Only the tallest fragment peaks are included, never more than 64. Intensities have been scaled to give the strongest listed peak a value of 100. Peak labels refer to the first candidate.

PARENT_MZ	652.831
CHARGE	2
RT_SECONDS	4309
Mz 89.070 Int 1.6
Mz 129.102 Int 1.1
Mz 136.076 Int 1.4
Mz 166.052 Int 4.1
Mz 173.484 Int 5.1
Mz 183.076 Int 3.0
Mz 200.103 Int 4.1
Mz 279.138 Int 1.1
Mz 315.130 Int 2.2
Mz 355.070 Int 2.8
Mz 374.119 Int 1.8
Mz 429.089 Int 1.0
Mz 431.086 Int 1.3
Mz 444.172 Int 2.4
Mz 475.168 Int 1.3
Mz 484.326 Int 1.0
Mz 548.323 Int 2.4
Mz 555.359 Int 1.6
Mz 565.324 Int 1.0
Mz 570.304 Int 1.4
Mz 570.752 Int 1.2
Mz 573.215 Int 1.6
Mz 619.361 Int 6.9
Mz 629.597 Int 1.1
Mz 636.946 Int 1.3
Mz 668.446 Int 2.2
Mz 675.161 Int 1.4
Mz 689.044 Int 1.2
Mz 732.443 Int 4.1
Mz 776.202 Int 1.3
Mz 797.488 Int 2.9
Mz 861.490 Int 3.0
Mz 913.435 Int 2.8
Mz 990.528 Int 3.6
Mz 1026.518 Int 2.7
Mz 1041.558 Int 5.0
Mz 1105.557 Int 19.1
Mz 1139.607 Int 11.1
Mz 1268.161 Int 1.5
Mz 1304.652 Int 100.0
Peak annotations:
y1 166.052
y2 279.138
y4 548.323
y5 619.361
y6 732.443
y7 861.490
y8 990.528
y9 1105.557
b2 200.103
b3 315.130
b4 444.172
b5 573.215
b8 913.435
b9 1026.518
b10 1139.607
b10^2+ 570.304
y4-64 484.326
y5-64 555.359
y6-64 668.446
y7-64 797.488
y9-64 1041.558
b2-17 183.076
parent 1304.652
internal DEE 374.119
Sequences that fit:
* AQDEEIARLLM[Oxidation] (prob. 99%)
Molecular formula: C54H93N15O20S; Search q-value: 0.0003; Source protein: Coiled-coil domain-containing protein 50 (CCDC50, Q8IVM0); Location: 200-210; Precursor neutral mass: 1303.647 Da

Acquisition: Species: Homo sapiens. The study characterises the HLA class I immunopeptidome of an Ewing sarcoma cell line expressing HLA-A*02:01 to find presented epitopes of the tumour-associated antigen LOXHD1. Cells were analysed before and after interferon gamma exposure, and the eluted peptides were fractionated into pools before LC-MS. The sample: run type: fraction series; strain: SK-N-MC expressing HLA-A*02:01; material: cells; health: Ewing sarcoma; treatment: untreated; extract: HLA class I peptides (bb7.2 immunoprecipitation); fraction: 1. Data were acquired on peptides that had not been treated with a protease. Acquisition was done on Orbitrap Fusion.